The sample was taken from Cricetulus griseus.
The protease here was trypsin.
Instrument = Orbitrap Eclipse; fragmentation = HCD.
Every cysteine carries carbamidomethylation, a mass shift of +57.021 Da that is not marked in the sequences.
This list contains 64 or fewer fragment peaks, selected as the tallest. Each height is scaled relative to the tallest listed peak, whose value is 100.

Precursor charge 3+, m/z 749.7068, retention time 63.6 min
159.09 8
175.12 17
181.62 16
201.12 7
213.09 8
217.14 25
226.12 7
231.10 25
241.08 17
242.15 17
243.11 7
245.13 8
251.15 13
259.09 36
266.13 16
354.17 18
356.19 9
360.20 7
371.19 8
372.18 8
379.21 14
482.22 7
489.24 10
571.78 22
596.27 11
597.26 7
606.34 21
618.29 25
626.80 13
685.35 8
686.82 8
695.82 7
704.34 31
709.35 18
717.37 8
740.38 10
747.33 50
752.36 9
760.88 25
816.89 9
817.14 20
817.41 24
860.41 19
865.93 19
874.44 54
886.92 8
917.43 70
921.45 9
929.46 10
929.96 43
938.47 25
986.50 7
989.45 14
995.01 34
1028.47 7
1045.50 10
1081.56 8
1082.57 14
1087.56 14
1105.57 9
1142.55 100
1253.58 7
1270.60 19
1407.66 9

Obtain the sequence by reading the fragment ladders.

The precursor at m/z 749.7068 with charge 3+ has a neutral mass of 2246.099 Da.

y ladder (C-terminus first), start = water + proton (19.018):
y1 175.12: +156.10 = R
y3 360.20: +185.08 = possibly A + N, or G + Q
y4 489.24: +129.04 = E
y5 618.29: +129.05 = E
y6 747.33: +129.04 = E
y7 860.41: +113.08 = L/I
y8 917.43: +57.02 = G
y9 1045.50: +128.07 = Q
y10 1142.55: +97.05 = P
y11 1270.60: +128.05 = Q
y12 1407.66: +137.06 = H
Delta mass, final y ion to intact peptide (MH+): 839.45 = unidentified residues

b ladder, starting at 1.007 for a proton, read from the N-terminus:
b2 259.09: +258.08 = maybe E + E
b3 372.18: +113.09 = L/I
b? 1105.57: +733.39 = unidentified residues

From b 372.18, y 1407.66 and the neutral mass: 468.27 = unidentified residues

Reading, N- to C-terminus: <258.08>L<468.27>HQPQGLEEE<185.08>R (unresolved stretches are given as masses). Each L may be isoleucine.

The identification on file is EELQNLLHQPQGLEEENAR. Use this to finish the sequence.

- EE: calculated 258.085, observed 258.08
- QNLL: calculated 468.270, observed 468.27
- NA: calculated 185.080, observed 185.08
Total: 2246.093 Da calculated, 2246.099 Da from the precursor.

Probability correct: 0.99
Peak annotations:
175.12  y1
226.12  int. QP
231.10  a2
241.08  b2-H2O
242.15  int. LQ
243.11  int. QN
251.15  int. LH
259.09  b2
266.13  int. HQ
354.17  b3-H2O
356.19  int. LQN
360.20  y3
371.19  int. ELQ
372.18  b3
379.21  int. LHQ
482.22  b4-H2O
489.24  y4
571.78  y10++
596.27  b5-H2O
597.26  b5-NH3
618.29  y5
626.80  y11-H2O++
685.35  b12-H2O++
695.82  y12-NH3++
704.34  y12++
709.35  b6-H2O
747.33  y6
752.36  y13-NH3++
760.88  y13++
860.41  y7
865.93  y15-NH3++
874.44  y15++
917.43  y8
929.46  y16-H2O++
929.96  y16-NH3++
938.47  y16++
986.50  y17-NH3++
995.01  y17++
1028.47  y9-NH3
1045.50  y9
1087.56  b9-H2O
1105.57  b9
1142.55  y10
1253.58  y11-NH3
1270.60  y11
1407.66  y12